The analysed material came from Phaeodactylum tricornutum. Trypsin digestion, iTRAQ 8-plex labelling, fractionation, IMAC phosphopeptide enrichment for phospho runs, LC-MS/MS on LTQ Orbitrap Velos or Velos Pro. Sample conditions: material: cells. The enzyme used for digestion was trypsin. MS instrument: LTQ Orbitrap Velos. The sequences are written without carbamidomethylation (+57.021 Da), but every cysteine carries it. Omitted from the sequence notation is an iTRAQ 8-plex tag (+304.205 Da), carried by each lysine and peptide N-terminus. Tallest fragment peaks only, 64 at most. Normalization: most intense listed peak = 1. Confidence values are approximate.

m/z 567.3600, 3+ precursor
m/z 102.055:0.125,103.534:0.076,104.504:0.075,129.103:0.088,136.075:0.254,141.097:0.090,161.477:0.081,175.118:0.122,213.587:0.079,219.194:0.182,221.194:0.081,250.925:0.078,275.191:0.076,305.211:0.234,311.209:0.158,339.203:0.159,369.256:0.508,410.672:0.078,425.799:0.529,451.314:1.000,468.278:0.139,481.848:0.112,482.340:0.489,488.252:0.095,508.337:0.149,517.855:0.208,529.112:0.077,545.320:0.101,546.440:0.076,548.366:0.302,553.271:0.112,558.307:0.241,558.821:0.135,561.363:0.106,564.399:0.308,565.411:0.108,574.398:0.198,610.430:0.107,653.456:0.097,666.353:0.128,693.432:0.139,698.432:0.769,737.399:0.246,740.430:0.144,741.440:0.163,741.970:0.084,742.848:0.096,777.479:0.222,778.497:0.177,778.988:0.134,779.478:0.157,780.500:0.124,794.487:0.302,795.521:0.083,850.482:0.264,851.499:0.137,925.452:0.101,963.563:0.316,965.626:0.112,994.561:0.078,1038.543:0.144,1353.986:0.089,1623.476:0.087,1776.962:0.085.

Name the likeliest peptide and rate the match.
  KILALASGYR [99%]

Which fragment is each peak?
{"imm. Y": 136.08, "y1": 175.12, "cleaved tag": 305.21, "b1++": 369.26, "b2++": 425.80, "b3++": 482.34, "b4++": 517.86, "y5": 553.27, "precursor-H2O+++": 561.36, "b5++": 574.40, "y6": 666.35, "y7": 737.40, "y8": 850.48, "y9": 963.56}

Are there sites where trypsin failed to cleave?
1 missed: after K1.